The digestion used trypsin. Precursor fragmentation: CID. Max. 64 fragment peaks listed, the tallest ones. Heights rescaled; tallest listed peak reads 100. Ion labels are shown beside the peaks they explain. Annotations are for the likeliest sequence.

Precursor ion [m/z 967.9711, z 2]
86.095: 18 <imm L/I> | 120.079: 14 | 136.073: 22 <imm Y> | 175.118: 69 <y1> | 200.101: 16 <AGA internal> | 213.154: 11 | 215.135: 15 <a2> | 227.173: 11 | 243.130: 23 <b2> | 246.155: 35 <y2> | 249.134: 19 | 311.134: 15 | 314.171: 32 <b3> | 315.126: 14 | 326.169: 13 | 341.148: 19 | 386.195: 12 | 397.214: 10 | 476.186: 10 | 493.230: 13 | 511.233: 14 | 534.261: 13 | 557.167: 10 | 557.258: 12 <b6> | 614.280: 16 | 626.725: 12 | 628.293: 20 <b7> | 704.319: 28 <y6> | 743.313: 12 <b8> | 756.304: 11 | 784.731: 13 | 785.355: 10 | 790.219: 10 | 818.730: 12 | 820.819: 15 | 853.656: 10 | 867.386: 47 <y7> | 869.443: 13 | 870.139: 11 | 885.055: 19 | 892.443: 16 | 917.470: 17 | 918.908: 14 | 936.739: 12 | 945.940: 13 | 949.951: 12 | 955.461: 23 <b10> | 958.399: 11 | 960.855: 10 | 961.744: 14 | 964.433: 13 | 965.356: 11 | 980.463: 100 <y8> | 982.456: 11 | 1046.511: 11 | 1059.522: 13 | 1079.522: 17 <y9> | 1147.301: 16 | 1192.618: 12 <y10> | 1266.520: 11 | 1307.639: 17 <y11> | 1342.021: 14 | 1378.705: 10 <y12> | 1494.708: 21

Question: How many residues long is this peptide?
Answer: Peptide length = 18 residues.

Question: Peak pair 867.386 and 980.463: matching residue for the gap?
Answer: A difference of 113.077 is observed; it matches leucine or isoleucine (L/I), residue mass 113.084.

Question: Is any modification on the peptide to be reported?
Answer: No.

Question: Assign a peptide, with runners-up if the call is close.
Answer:
#1 IEAGADADLVLYDLDDAR, almost certain

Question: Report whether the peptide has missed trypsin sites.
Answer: Missed sites: 0.

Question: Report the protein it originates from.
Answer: Dihydroorotase (pyrC, I3R5S7), residues 362 to 379.